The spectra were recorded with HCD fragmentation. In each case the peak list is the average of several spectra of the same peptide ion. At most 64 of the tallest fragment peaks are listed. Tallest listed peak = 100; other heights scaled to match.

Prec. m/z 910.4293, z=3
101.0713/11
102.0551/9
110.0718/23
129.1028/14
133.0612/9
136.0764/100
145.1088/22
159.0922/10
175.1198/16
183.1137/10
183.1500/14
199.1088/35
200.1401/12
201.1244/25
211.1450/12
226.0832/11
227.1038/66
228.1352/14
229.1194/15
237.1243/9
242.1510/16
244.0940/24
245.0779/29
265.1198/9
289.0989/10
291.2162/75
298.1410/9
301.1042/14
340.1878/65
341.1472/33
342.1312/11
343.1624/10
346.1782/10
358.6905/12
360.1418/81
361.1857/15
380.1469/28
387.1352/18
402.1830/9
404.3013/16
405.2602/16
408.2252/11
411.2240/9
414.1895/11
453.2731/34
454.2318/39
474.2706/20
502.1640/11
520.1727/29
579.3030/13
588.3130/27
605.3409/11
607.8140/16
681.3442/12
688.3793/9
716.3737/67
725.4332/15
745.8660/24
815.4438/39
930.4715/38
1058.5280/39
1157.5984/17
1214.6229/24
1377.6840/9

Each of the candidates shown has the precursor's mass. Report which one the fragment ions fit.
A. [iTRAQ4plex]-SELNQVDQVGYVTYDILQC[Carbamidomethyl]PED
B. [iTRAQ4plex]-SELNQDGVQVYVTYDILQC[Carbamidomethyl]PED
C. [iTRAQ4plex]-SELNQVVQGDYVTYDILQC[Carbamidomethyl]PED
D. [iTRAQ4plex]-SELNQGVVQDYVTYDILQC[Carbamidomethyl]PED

Which one? A, [iTRAQ4plex]-SELNQVDQVGYVTYDILQC[Carbamidomethyl]PED. How many b and y ions does each candidate match? 12 for A, 8 for B, 9 for C and 8 for D.

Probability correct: 0.99
Assignments: 101.0713 is Q immonium, 102.0551 is E immonium, 136.0764 is Y immonium, 145.1088 is tag ion, 245.0779 is y_2-H2O, 342.1312 is y_3-H2O, 343.1624 is internal QVD, 360.1418 is y_3, 361.1857 is b_2, 380.1469 is internal TYD, 387.1352 is internal C[Carbamidomethyl]PE, 402.1830 is internal LQC[Carbamidomethyl], 474.2706 is b_3, 502.1640 is y_4-H2O, 520.1727 is y_4, 588.3130 is b_4, 688.3793 is a_5, 716.3737 is b_5, 815.4438 is b_6, 930.4715 is b_7, 1058.5280 is b_8, 1157.5984 is b_9, 1214.6229 is b_10, 1377.6840 is b_11